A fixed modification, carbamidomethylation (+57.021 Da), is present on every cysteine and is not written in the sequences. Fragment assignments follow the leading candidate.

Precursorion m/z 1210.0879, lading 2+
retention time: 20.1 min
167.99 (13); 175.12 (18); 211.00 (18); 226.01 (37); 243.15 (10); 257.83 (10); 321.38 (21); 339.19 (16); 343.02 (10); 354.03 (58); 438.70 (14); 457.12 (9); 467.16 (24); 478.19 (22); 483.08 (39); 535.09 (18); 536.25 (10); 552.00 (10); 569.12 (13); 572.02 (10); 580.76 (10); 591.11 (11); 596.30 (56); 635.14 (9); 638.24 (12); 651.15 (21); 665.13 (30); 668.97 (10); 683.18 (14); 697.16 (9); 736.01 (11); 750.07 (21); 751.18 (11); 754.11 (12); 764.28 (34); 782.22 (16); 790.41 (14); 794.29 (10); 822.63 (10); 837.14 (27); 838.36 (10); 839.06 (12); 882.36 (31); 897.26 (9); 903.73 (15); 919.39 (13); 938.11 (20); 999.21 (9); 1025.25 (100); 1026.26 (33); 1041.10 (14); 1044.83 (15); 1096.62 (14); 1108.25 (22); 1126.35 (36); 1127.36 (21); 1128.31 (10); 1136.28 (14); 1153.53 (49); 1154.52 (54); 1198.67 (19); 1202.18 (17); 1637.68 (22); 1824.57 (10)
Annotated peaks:
1025.25,y10
596.30,b5
1153.53,y22(2+)
1126.35,y11
764.28,b7-18
1026.26,y10 M+1
665.13,b6-18
837.14,y8
467.16,b4
478.19,y4
1637.68,y16
750.07,y7
1127.36,y11 M+1
938.11,y9
535.09,y5
211.00,b2
175.12,y1
339.19,b3
782.22,b7
1041.10,y20(2+)
683.18,b6
839.06,b8
751.18,y7 M+1
Proposed sequence: IPQQESVGLNNLTSTSSQGSESR
Probability: 99%
Formula: C97H163N31O41
Error: -0.4 ppm
Bond coverage: 16 of 22
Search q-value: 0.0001
Protein: Eukaryotic translation initiation factor 4G1, isoform B (eIF4G1, A8DZ29)
Neutral mass: 2418.161 Da
Stretches of unproven order: L9-L12, S17-Q18, S20-S22

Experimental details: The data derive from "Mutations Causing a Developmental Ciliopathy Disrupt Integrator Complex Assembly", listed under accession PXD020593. Species in the dataset: Drosophila melanogaster and Homo sapiens. Sample details: strain: S2. The digest was prepared with trypsin. Acquisition was done on Orbitrap Fusion. Fragment tolerance: 0.5 m/z.